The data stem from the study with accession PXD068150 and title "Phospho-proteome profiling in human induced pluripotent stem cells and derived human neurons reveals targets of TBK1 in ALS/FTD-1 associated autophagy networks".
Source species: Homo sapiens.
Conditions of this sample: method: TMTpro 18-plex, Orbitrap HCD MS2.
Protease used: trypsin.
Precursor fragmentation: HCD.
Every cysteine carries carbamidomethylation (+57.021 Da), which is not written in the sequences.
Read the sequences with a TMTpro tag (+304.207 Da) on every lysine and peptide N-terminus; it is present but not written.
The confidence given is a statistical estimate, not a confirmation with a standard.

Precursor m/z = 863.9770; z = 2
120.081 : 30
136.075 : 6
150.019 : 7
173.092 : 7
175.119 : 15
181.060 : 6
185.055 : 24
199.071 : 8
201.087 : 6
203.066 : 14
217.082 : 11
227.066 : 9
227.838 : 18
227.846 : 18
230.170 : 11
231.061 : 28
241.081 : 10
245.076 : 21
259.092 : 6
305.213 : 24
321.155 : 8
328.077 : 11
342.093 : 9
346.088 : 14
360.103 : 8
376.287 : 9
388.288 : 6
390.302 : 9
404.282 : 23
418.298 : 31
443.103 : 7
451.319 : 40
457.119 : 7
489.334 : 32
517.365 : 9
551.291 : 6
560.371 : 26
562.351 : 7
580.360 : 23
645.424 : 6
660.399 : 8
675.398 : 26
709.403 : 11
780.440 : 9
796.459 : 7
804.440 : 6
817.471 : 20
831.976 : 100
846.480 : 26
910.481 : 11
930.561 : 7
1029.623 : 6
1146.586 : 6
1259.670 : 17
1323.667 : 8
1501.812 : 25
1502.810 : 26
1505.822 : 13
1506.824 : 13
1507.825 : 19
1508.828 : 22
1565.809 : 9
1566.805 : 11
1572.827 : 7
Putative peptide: VLQGDLVM[+15.9949]NVYR [90%]
Error: -0.8 ppm
Matched intensity: 31%
Taxon: Homo sapiens
Measured neutral mass: 1725.939 Da
Peaks accounted for: 175.119 y1, 551.291 y4, 910.481 y7, 1323.667 y11, 404.282 b1, 517.365 b2, 645.424 b3, 817.471 b5, 930.561 b6, 1029.623 b7, 321.155 y2-NH3, 846.480 y7-CH4SO, 1146.586 y10-CH4SO, 1259.670 y11-CH4SO, 376.287 a1, 831.976 p-CH4SO^2+, 136.075 imm(Y), 305.213 cleaved tag